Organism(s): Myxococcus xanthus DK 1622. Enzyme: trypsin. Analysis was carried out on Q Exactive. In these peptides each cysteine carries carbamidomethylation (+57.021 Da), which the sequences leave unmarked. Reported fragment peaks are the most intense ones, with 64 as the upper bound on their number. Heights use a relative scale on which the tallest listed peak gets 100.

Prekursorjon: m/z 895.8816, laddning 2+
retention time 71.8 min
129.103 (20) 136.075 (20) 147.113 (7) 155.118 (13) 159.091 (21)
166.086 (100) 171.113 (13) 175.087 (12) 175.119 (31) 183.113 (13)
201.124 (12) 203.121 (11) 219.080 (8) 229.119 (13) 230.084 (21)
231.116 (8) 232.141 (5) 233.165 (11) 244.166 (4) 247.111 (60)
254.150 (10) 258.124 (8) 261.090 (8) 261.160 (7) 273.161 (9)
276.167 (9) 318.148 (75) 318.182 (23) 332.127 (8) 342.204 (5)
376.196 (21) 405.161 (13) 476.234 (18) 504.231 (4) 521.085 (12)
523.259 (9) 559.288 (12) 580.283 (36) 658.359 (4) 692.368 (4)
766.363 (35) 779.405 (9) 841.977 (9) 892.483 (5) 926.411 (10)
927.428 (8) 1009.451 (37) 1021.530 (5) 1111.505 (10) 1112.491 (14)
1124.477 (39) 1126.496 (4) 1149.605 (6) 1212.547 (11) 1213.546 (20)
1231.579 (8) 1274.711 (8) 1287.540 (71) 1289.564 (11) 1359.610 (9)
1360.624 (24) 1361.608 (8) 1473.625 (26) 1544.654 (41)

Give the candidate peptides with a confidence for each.
VM[+15.9949]AWYDNEWGFSNR (99%)

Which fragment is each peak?
  318.148 b3
  1287.540 y10
  247.111 b2
  1544.654 y12
  1124.477 y9
  1009.451 y8
  580.283 y5
  766.363 y6
  175.119 y1
  1473.625 y11
  159.091 imm. W
  376.196 y3
  136.075 imm. Y
  476.234 a4
  405.161 int. M[+15.9949]AW
  183.113 b2-CH4SO
  254.150 b3-CH4SO
  523.259 y4
  258.124 int. AW
  219.080 int. M[+15.9949]A
  504.231 b4
Probably co-isolated: VAFIFTGQGSQYAGMGR/2 at m/z 895.44, with b2 171.113, y2 232.141, b3 318.182, y9 926.411, y12 1212.547, y13 1359.610